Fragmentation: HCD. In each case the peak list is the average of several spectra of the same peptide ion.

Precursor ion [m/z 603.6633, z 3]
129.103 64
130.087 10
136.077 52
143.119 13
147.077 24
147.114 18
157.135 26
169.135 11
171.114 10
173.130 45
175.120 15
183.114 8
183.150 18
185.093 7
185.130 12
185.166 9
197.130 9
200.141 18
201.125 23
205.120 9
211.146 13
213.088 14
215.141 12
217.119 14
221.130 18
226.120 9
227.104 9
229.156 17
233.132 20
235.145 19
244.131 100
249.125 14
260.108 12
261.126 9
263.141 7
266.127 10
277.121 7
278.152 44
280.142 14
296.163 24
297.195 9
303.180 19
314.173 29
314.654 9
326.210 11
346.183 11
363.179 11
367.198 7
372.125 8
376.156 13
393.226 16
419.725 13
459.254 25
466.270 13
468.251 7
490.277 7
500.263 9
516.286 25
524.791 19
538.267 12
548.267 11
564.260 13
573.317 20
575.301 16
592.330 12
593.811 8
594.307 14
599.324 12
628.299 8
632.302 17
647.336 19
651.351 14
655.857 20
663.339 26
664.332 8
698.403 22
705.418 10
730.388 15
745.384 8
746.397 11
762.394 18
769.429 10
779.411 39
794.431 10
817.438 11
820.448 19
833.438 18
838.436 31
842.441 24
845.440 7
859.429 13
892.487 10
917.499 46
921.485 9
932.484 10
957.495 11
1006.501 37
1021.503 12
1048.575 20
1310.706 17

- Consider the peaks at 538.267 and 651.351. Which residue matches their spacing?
  Gap of 113.084 observed, consistent with residue mass 113.084 for leucine or isoleucine (L/I).

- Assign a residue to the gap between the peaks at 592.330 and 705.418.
  The interval measures 113.088 and matches leucine or isoleucine (L/I), residue mass 113.084.

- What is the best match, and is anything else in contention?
  GITHEIQIPDISTKEK, probability 99%

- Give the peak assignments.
  129.103 [y1-H2O]; 917.499 [y8]; 779.411 [b7]; 459.254 [y8++]; 820.448 [y7]; 147.114 [y1]; 575.301 [y5-NH3]; 651.351 [b6]; 143.119 [a2]; 538.267 [b5]; 592.330 [y5]; 705.418 [y6]; 892.487 [b8]; 769.429 [y13++]; 171.114 [b2]; 130.087 [y1-NH3]

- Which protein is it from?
  Cytochrome c-552 (nrfA, P0ABK9), residues 424 to 439.